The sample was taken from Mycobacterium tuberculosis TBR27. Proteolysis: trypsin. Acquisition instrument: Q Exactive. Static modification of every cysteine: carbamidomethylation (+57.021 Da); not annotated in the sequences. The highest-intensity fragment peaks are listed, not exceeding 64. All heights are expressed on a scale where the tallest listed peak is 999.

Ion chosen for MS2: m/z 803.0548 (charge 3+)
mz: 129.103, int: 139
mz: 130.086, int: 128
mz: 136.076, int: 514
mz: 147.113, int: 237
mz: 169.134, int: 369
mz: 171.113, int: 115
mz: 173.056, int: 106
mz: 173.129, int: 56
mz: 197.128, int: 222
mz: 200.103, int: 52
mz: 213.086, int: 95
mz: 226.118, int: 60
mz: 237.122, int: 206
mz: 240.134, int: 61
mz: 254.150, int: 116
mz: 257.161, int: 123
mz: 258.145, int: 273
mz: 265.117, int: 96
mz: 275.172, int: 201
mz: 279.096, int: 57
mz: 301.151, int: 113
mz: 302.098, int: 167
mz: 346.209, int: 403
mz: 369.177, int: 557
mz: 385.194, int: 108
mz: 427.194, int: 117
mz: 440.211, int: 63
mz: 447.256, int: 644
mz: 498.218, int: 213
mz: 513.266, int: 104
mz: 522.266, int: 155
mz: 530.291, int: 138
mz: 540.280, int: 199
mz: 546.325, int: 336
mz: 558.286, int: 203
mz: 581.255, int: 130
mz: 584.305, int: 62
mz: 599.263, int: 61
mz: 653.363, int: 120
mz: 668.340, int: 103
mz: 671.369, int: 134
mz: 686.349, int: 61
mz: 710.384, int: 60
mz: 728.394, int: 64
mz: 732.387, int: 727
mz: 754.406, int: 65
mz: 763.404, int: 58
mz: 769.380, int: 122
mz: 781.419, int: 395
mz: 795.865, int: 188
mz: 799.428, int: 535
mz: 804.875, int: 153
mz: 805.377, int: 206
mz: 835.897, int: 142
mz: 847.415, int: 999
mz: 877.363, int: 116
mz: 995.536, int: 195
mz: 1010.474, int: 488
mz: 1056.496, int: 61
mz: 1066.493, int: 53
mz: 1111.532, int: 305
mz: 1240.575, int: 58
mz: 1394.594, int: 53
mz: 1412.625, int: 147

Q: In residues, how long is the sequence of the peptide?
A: The peptide has 25 residues.

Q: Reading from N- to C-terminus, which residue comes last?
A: K, that is, lysine.

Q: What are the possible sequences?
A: LGSSGGVLGAPVGDETYDGEVTAQK
Match confidence: 99%

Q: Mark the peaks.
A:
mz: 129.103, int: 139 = y1-H2O
mz: 130.086, int: 128 = y1-NH3
mz: 136.076, int: 514 = imm(Y)
mz: 147.113, int: 237 = y1
mz: 169.134, int: 369 = internal PV-CO
mz: 171.113, int: 115 = b2
mz: 173.056, int: 106 = internal GD
mz: 173.129, int: 56 = ?
mz: 197.128, int: 222 = internal PV
mz: 200.103, int: 52 = internal AQ
mz: 213.086, int: 95 = ?
mz: 226.118, int: 60 = internal GAP
mz: 237.122, int: 206 = internal TY-CO
mz: 240.134, int: 61 = b3-H2O
mz: 254.150, int: 116 = internal PVG
mz: 257.161, int: 123 = y2-H2O
mz: 258.145, int: 273 = b3
mz: 265.117, int: 96 = internal TY
mz: 275.172, int: 201 = y2
mz: 279.096, int: 57 = internal YD
mz: 301.151, int: 113 = internal TAQ
mz: 302.098, int: 167 = internal GDE
mz: 346.209, int: 403 = y3
mz: 369.177, int: 557 = internal PVGD
mz: 385.194, int: 108 = ?
mz: 427.194, int: 117 = ?
mz: 440.211, int: 63 = ?
mz: 447.256, int: 644 = y4
mz: 498.218, int: 213 = internal PVGDE
mz: 513.266, int: 104 = ?
mz: 522.266, int: 155 = ?
mz: 530.291, int: 138 = a7
mz: 540.280, int: 199 = b7-H2O
mz: 546.325, int: 336 = y5
mz: 558.286, int: 203 = b7
mz: 581.255, int: 130 = ?
mz: 584.305, int: 62 = ?
mz: 599.263, int: 61 = internal PVGDET
mz: 653.363, int: 120 = b8-H2O
mz: 668.340, int: 103 = ?
mz: 671.369, int: 134 = b8
mz: 686.349, int: 61 = ?
mz: 710.384, int: 60 = b9-H2O
mz: 728.394, int: 64 = b9
mz: 732.387, int: 727 = y7
mz: 754.406, int: 65 = ?
mz: 763.404, int: 58 = ?
mz: 769.380, int: 122 = ?
mz: 781.419, int: 395 = b10-H2O
mz: 795.865, int: 188 = y15-H2O^2+
mz: 799.428, int: 535 = b10
mz: 804.875, int: 153 = y15^2+
mz: 805.377, int: 206 = y15^2+ M+1
mz: 835.897, int: 142 = ?
mz: 847.415, int: 999 = y8
mz: 877.363, int: 116 = ?
mz: 995.536, int: 195 = ?
mz: 1010.474, int: 488 = y9
mz: 1056.496, int: 61 = ?
mz: 1066.493, int: 53 = ?
mz: 1111.532, int: 305 = y10
mz: 1240.575, int: 58 = y11
mz: 1394.594, int: 53 = y13-H2O
mz: 1412.625, int: 147 = y13